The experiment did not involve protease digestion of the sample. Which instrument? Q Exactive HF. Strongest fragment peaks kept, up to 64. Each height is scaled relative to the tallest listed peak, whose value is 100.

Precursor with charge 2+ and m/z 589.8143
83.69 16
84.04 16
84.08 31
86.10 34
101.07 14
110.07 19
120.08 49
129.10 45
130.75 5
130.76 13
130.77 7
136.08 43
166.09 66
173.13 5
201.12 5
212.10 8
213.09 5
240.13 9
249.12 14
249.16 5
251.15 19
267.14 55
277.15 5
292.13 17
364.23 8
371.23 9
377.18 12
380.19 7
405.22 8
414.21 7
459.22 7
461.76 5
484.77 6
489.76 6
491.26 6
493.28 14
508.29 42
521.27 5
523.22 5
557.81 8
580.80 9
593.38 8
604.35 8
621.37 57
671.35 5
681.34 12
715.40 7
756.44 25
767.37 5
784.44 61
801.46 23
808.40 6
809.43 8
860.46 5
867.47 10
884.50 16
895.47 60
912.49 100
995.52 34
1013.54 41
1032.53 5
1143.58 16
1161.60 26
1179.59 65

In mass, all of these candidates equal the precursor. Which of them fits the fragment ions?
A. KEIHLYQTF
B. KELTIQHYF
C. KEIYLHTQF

The answer is KEIHLYQTF, option A.

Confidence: confident, 99%
Peaks accounted for:
* 166.09 = y1
* 267.14 = y2
* 808.40 = y6
* 371.23 = b3
* 508.29 = b4
* 621.37 = b5
* 784.44 = b6
* 912.49 = b7
* 1013.54 = b8
* 249.12 = y2-H2O
* 377.18 = y3-H2O
* 1032.53 = y8-H2O
* 240.13 = b2-H2O
* 491.26 = b4-NH3
* 604.35 = b5-NH3
* 895.47 = b7-NH3
* 593.38 = a5
* 756.44 = a6
* 884.50 = a7
* 249.16 = internal LY-CO
* 251.15 = internal IH
* 277.15 = internal LY
* 292.13 = internal YQ
* 364.23 = internal IHL
* 380.19 = internal EIH
* 405.22 = internal LYQ
* 414.21 = internal HLY
* 493.28 = internal EIHL
* 84.04 = imm. E-H2O
* 84.08 = imm. K-NH3
* 86.10 = imm. L/I
* 101.07 = imm. Q
* 110.07 = imm. H
* 120.08 = imm. F
* 136.08 = imm. Y